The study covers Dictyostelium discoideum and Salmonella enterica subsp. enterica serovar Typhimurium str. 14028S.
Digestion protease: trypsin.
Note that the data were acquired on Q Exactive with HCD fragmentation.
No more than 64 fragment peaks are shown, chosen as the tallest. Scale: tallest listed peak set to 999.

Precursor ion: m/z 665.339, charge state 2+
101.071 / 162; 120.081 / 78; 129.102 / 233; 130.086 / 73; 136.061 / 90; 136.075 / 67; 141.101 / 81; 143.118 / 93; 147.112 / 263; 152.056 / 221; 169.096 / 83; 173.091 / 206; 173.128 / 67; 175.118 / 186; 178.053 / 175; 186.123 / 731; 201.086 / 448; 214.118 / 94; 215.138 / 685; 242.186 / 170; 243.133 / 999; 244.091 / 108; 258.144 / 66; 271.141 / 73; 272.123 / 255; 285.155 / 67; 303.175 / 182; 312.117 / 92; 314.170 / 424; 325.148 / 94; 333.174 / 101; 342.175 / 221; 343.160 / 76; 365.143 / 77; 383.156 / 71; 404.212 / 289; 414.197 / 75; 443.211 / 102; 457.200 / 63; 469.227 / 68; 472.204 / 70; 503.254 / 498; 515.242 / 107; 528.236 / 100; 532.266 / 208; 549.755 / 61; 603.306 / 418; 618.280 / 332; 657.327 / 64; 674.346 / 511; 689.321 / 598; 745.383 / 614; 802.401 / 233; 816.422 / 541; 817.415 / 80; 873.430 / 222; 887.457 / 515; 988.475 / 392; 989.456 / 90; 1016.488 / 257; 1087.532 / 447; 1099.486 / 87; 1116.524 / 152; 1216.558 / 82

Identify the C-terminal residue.
Lysine, K.

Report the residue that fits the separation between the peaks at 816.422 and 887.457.
The spacing of 71.035 matches alanine (A), whose residue mass is 71.037.

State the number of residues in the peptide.
The peptide is 13 residues long.

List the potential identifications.
#1 LEAEAAAAAQAE(cam)K [0.90]

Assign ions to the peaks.
147.112 (y1+), 333.174 (y2+), 404.212 (y3+), 532.266 (y4+), 603.306 (y5+), 674.346 (y6+), 745.383 (y7+), 816.422 (y8+), 887.457 (y9+), 1016.488 (y10+), 1087.532 (y11+), 1216.558 (y12+), 243.133 (b2+), 314.170 (b3+), 443.211 (b4+), 129.102 (y1-H2O+), 130.086 (y1-NH3+), 515.242 (y4-NH3+), 657.327 (y6-NH3+), 215.138 (a2+), 173.091 (internal EA-CO), 201.086 (internal EA), 214.118 (internal AAA), 271.141 (internal AAQ), 272.123 (internal AEA), 285.155 (internal AAAA), 342.175 (internal AAAQ), 343.160 (internal AEAA), 457.200 (internal AQAE(cam)), 101.071 (imm Q)

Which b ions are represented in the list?
b2, b3 and b4.

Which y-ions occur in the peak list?
y1, y2, y3, y4, y5, y6, y7, y8, y9, y10, y11 and y12.

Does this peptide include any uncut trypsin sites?
Missed cleavages: none.

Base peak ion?
Ion b2+ is the peak at m/z 243.133: the first 2 residues (LE), charge 1+.